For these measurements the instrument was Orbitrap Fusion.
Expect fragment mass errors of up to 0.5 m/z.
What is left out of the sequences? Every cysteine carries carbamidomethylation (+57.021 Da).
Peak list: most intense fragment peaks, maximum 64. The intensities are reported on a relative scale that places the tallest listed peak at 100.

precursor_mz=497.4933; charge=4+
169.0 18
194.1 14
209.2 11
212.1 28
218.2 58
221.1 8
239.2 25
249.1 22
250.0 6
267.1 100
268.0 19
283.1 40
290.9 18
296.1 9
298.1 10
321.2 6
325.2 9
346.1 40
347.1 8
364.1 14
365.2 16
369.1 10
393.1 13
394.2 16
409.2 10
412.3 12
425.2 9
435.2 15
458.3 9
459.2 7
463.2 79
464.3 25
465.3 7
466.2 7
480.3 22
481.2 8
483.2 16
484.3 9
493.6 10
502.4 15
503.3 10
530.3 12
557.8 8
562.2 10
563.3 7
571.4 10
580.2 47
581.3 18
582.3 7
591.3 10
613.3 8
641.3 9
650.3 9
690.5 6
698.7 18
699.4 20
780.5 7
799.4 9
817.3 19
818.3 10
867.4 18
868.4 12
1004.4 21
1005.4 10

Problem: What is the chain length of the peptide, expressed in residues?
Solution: 19 residues in total.

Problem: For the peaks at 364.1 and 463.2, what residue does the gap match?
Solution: The interval measures 99.1 and matches valine (V), residue mass 99.1.

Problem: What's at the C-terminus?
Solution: Lysine, symbol K.

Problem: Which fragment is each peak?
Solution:
212.1  y(2) +GK(+8)
283.1  y(3) +A
412.3  y(4) +E
483.2  y(5) +A
580.2  y(6) +P
290.9  y(6) 2+
780.5  y(8) +AE
867.4  y(9) +S
1004.4  y(10) +H
571.4  y(11) 2+ +H
650.3  y(13) 2+ +SA
698.7  y(14) 2+ +P
267.1  b(2) +HE
364.1  b(3) +P
463.2  b(4) +V
591.3  b(5) +Q
296.1  b(5) 2+
194.1  y(2)-H2O
394.2  y(4)-H2O
249.1  b(2)-H2O
346.1  b(3)-H2O
239.2  a(2)
435.2  a(4)
464.3  b(4) M+1
581.3  y(6) M+1
868.4  y(9) M+1
1005.4  y(10) M+1

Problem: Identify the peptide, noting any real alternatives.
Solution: HEPVQPSAHHSAEPAEAGK(+8)
Confidence in the match: 99%